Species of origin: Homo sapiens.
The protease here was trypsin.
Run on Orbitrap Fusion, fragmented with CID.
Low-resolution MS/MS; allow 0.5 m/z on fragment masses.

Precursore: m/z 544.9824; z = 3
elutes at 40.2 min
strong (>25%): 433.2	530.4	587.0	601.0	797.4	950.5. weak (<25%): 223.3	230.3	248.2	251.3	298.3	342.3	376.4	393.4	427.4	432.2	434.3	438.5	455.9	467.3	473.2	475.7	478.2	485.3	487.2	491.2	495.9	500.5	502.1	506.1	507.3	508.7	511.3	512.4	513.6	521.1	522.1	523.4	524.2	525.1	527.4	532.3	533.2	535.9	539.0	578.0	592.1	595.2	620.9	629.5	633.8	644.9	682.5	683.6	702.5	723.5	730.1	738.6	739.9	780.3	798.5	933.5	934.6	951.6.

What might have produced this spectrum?
(tmt)-YMAQGK(ac)HIGK(tmt) (confident, 99%)

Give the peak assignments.
342.3 = y4 2+, 376.4 = y1, 427.4 = y5 2+, 433.2 = y2, 434.3 = y2 iso1, 455.9 = y6 2+, 539.0 = parent-H2O 3+, 601.0 = b8 2+, 629.5 = b9 2+, 683.6 = y4, 723.5 = b4, 950.5 = b6, 951.6 = b6 iso1

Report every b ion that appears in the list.
b4, b6, b8 and b9.

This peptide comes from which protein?
Fatty acid synthase (FASN, P49327), residues 1842 to 1851.

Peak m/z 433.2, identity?
What appears at m/z 433.2 is y2, namely the last 2 residues (GK), charge 1+.

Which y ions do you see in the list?
y1, y2, y4, y5 and y6.